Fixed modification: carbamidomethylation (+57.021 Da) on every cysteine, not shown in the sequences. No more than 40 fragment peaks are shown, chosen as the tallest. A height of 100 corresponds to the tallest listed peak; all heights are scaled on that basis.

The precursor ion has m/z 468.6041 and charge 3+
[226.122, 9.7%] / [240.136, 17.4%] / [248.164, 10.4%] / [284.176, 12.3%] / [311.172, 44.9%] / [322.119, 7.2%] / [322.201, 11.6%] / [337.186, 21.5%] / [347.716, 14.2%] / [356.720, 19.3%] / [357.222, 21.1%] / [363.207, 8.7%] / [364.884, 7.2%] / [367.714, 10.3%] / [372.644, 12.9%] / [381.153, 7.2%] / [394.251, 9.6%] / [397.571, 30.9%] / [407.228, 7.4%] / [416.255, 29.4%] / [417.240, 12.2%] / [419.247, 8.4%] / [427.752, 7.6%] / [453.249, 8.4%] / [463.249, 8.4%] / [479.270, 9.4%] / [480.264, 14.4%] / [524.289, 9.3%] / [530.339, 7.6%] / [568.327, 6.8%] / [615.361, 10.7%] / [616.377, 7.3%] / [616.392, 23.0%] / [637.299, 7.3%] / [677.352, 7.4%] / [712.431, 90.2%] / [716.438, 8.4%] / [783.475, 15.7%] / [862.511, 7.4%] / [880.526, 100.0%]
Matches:
* AAAPAAAPAPAKPATK	90%
Error: -2.0 ppm; Intensity explained: 61%; Bond coverage: 8 of 15; Taxon: Caulobacter vibrioides; Neutral mass: 1402.790 Da; Stretches of unproven order: P10-K12, P13-A14, T15-K16
Interpreted peaks: 880.526 (y9), 712.431 (y7), 311.172 (b4), 397.571 (y13^3), 416.255 (y4), 337.186 (int APAP), 356.720 (y7^2), 240.136 (int AAP), 783.475 (y8), 347.716 (y7-H2O^2), 248.164 (y2), 524.289 (b7), 453.249 (b6), 862.511 (y9-H2O)

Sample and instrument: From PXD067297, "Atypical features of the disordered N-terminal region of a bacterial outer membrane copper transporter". Source organism: Caulobacter vibrioides NA1000. Recorded for this sample: strain: NA1000; medium: PYE. Digestion of the proteins employed trypsin. Instrument for these spectra: timsTOF Pro.